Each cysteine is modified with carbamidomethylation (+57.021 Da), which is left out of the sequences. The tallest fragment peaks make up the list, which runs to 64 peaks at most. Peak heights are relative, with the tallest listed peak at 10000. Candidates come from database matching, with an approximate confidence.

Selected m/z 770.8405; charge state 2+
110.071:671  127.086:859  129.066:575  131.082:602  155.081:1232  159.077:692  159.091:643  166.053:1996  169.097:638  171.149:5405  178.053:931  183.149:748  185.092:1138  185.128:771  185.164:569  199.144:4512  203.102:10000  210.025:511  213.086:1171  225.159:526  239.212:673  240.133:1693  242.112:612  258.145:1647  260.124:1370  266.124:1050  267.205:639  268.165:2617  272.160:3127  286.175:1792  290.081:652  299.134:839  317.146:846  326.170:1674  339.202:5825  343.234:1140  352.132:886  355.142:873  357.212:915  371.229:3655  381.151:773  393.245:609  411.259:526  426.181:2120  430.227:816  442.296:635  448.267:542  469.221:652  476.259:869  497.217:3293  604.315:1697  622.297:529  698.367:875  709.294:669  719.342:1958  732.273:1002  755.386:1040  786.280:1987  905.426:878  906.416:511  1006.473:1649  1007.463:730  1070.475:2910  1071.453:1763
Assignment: ECPPCAAPDLLGGPS, probable, 85%
Chemical formula: C64H101N17O23S2
Share of listed intensity explained: 30%
Backbone bonds with an ion: 6 of 14
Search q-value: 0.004
Peptide ends: one end was not made by the enzyme
Residues the ladder does not order: E1-C2, P3-A7, P8-L10, P14-S15
Peaks accounted for:
* 185.09 = y2-H2O
* 203.10 = y2
* 240.13 = int(AAP)
* 242.11 = y3-H2O
* 260.12 = y3
* 290.08 = b2
* 299.13 = y4-H2O
* 317.15 = y4
* 326.17 = int(PDL)
* 355.14 = int(CPP)
* 426.18 = int(PPCA)
* 430.23 = y5
* 497.22 = int(PPCAA)
* 755.39 = y8
* 786.28 = b7

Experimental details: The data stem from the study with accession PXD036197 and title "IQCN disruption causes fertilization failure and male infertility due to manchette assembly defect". Species: Mus musculus. The study examines how loss of the IQ-motif protein IQCN causes sperm head defects and fertilization failure. Calmodulin was immunoprecipitated from testes of wild-type and Iqcn knockout mice (two per group) and co-precipitated proteins were quantified label-free by LC-MS to find calmodulin-binding proteins altered by IQCN loss. Sample details: strain: C57BL/6J; material: testis; time: 8 weeks of age; extract: calmodulin immunoprecipitation eluate. Enzyme: trypsin. Which instrument? Q Exactive HF. Multiply charged fragments may be listed at their singly charged m/z, since the data were charge-deconvoluted.